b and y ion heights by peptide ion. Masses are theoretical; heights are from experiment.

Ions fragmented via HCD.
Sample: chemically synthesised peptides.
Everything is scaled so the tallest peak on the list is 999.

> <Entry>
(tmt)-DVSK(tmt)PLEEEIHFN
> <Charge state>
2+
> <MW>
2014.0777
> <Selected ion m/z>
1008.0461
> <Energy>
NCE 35
133.061 / 20 <y1>
280.129 / 50 <y2>
345.197 / 220 <b1>
417.188 / 240 <y3>
444.266 / 60 <b2>
530.272 / 20 <y4>
531.298 / 30 <b3>
549.850 / 30 <b6++>
614.371 / 90 <b7++>
678.892 / 210 <b8++>
742.901 / 60 <y10++>
743.414 / 999 <b9++>
799.956 / 569 <b10++>
835.951 / 20 <y12++>
868.485 / 340 <b11++>
888.555 / 180 <b4>
942.019 / 70 <b12++>
1098.692 / 20 <b6>
1127.537 / 40 <y9>
1227.735 / 40 <b7>
1356.777 / 60 <b8>
1485.820 / 160 <b9>
1598.904 / 70 <b10>

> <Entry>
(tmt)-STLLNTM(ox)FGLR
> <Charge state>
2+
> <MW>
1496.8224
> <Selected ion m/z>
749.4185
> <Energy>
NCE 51
175.119 / 769 <y1>
288.203 / 50 <y2>
317.202 / 579 <b1>
345.224 / 100 <y3>
418.250 / 999 <b2>
492.293 / 130 <y4>
531.334 / 999 <b3>
644.418 / 470 <b4>
758.461 / 260 <b5>
859.509 / 40 <b6>

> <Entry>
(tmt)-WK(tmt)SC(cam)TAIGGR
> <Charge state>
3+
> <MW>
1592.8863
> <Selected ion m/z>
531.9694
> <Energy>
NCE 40
175.119 / 888 <y1>
232.140 / 83 <y2>
289.162 / 278 <y3>
387.257 / 194 <b2++>
402.246 / 250 <y4>
416.250 / 278 <b1>
430.773 / 166 <b3++>
473.283 / 305 <y5>
510.789 / 389 <b4++>
561.312 / 916 <b5++>
574.331 / 333 <y6>
589.829 / 444 <y9++>
596.831 / 999 <b6++>
653.373 / 222 <b7++>
681.884 / 166 <b8++>
710.395 / 333 <b9++>
734.361 / 194 <y7>
821.393 / 500 <y8>
1121.618 / 28 <b5>
1178.651 / 55 <y9>

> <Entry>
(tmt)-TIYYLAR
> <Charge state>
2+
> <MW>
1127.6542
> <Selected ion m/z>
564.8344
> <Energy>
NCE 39
175.119 / 999 <y1>
246.156 / 70 <y2>
331.218 / 330 <b1>
359.240 / 60 <y3>
444.302 / 420 <b2>
522.303 / 80 <y4>
607.365 / 829 <b3>
685.367 / 220 <y5>
770.429 / 919 <b4>
798.451 / 220 <y6>
883.513 / 360 <b5>
954.550 / 170 <b6>

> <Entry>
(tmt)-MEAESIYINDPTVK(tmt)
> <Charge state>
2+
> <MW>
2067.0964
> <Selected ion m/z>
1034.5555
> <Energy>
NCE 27
361.211 / 60 <b1>
376.276 / 220 <y1>
475.344 / 50 <y2>
490.253 / 90 <b2>
561.290 / 50 <b3>
576.392 / 10 <y3>
673.445 / 999 <y4>
690.333 / 120 <b4>
777.365 / 100 <b5>
788.472 / 50 <y5>
890.449 / 170 <b6>
902.514 / 100 <y6>
1015.599 / 60 <y7>
1053.512 / 130 <b7>
1166.596 / 80 <b8>
1178.662 / 90 <y8>
1280.639 / 20 <b9>
1291.746 / 10 <y9>
1378.778 / 30 <y10>
1395.666 / 240 <b10>
1692.835 / 10 <b13>

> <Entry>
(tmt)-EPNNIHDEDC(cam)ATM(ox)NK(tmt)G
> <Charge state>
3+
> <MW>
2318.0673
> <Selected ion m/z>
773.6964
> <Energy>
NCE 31
359.213 / 359 <b1>
398.215 / 26 <y5++>
433.297 / 205 <y2>
467.751 / 487 <b6++>
513.749 / 26 <y7++>
525.264 / 845 <b7++>
547.340 / 384 <y3>
570.308 / 128 <b3>
589.786 / 563 <b8++>
647.299 / 999 <b9++>
684.351 / 640 <b4>
694.376 / 256 <y4>
727.314 / 692 <b10++>
761.827 / 359 <y11++>
762.833 / 512 <b11++>
795.423 / 359 <y5>
797.435 / 999 <b5>
813.357 / 128 <b12++>
818.369 / 26 <y12++>
866.460 / 179 <y6>
886.875 / 51 <b13++>
934.494 / 128 <b6>
943.896 / 51 <b14++>
980.938 / 102 <y15++>
1026.491 / 154 <y7>
1141.518 / 102 <y8>
1270.561 / 102 <y9>
1293.591 / 51 <b9>
1385.587 / 128 <y10>
1522.646 / 26 <y11>

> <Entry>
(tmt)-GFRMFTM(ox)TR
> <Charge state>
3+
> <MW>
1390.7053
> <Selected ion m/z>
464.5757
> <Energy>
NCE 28
175.119 / 999 <y1>
212.105 / 19 <y3++>
262.628 / 38 <y4++>
276.167 / 189 <y2>
287.192 / 75 <b1>
295.684 / 659 <b3++>
361.204 / 113 <b4++>
423.202 / 38 <y3>
434.260 / 377 <b2>
434.739 / 113 <b5++>
485.263 / 264 <b6++>
524.250 / 245 <y4>
558.780 / 226 <b7++>
609.304 / 151 <b8++>
671.318 / 207 <y5>
802.359 / 113 <y6>
969.518 / 38 <b6>